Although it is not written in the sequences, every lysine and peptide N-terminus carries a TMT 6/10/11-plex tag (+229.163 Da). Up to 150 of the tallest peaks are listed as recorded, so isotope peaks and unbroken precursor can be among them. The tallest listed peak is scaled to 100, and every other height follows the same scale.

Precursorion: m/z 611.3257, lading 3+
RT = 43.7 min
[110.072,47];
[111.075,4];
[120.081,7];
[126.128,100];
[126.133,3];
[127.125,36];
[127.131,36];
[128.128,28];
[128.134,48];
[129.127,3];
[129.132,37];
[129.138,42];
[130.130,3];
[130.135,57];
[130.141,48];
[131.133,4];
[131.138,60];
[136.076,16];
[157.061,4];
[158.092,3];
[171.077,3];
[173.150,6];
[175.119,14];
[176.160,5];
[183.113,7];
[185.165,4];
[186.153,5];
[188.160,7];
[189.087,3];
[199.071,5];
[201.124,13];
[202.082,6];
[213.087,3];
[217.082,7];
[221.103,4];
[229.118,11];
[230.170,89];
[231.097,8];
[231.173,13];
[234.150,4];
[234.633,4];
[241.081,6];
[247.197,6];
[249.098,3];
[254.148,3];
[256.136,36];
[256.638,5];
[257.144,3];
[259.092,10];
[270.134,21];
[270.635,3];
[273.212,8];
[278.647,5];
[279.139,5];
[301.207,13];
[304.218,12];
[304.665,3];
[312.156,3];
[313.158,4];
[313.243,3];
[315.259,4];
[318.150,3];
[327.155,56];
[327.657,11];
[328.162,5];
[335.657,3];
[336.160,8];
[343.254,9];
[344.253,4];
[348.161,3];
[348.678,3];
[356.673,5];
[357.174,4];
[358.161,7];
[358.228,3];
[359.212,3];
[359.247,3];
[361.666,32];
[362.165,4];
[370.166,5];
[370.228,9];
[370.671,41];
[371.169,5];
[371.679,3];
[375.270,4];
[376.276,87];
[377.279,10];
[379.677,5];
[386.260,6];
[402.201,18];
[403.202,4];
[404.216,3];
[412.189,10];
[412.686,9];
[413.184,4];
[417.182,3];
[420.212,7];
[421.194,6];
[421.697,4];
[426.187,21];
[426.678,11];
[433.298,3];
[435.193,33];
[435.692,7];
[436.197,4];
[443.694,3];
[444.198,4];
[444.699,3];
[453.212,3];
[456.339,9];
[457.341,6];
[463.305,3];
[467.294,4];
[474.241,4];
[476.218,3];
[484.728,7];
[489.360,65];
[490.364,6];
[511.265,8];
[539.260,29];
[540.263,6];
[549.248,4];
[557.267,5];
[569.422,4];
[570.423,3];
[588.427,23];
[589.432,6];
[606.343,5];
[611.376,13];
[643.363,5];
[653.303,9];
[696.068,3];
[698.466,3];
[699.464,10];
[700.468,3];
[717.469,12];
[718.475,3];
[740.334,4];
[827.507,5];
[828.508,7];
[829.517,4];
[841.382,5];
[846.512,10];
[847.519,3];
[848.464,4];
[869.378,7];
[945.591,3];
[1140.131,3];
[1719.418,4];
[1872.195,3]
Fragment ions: reporter (126.128), whole tag (230.170), y1 (376.276), y2 (489.360), reporter (131.138), reporter (130.135), b4-H2O++ (327.155), reporter (128.134), reporter (130.141), H immonium (110.072), reporter (129.138), b5-H2O++ (370.671), reporter (129.132), reporter (127.131), reporter (127.125), b6-H2O++ (435.193), b3-H2O (539.260), reporter (128.128), y3 (588.427), b3-H2O++ (270.134), int(EV-CO) (201.124), whole tag 13C (231.173), b1 (301.207), y4 (717.469), int(EV) (229.118), b4-H2O++ 13C (327.657), int(EE) (259.092), y1 13C (377.279), y5 (846.512), y4-H2O (699.464), b4-H2O (653.303), b4++ (336.160), a1 (273.212), int(EE-CO) (231.097), y5-H2O (828.508), int(EVE) (358.161), b6-H2O (869.378), b6-H2O++ 13C (435.692), b7-H2O++ (484.728), int(SE) (217.082), b3-H2O 13C (540.263), int(NS) (202.082), y3 13C (589.432), int(EE-H2O) (241.081), y2 13C (490.364), b3 (557.267), int(SE-H2O) (199.071), b5++ (379.677), b5-H2O++ 13C (371.169), b3++ (279.139), b5-H2O (740.334), b6++ (444.198), b6-H2O++ 13C2 (436.197), reporter (131.133), H immonium 13C (111.075), b8-H2O++ (549.248), y5-H2O 13C (829.517), int(SE-CO) (189.087), reporter (126.133), y1-NH3 (359.247), b6++ 13C (444.699), b2 (404.216), b3-H2O++ 13C (270.635), y4 13C (718.475), reporter (130.130), reporter (129.127), y5 13C (847.519), y4-H2O 13C (700.468)
What it could be:
  ACH(ox)NSEVEEVIK (confidence 70%)
  anything else (confidence 30%)

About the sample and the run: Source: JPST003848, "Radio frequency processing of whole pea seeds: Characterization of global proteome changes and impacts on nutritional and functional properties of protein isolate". The sample comes from Lathyrus oleraceus subsp. oleraceus. Sample conditions: material: seed protein isolate. The digest was prepared with trypsin. MS instrument: Q Exactive | fragmentation: HCD.